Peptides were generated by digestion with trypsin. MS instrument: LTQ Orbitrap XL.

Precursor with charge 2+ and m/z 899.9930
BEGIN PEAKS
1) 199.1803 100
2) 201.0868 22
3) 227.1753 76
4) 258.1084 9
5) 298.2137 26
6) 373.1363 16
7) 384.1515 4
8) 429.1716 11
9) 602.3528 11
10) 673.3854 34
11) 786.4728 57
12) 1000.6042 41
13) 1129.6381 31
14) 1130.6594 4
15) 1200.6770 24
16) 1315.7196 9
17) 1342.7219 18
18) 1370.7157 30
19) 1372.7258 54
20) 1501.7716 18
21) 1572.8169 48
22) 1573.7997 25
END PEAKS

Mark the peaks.
602.3528  y(5)
673.3854  y(6) +A
786.4728  y(7) +L
1000.6042  y(9) +TI
1129.6381  y(10) +E
1200.6770  y(11) +A
1315.7196  y(12) +D
1372.7258  y(13) +G
1501.7716  y(14) +E
1572.8169  y(15) +A
227.1753  b(2) +LI
298.2137  b(3) +A
199.1803  a(2)
201.0868  int AE
258.1084  int AEG
373.1363  int AEGD

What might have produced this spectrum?
LIAEGDAETILANELVK [0.99]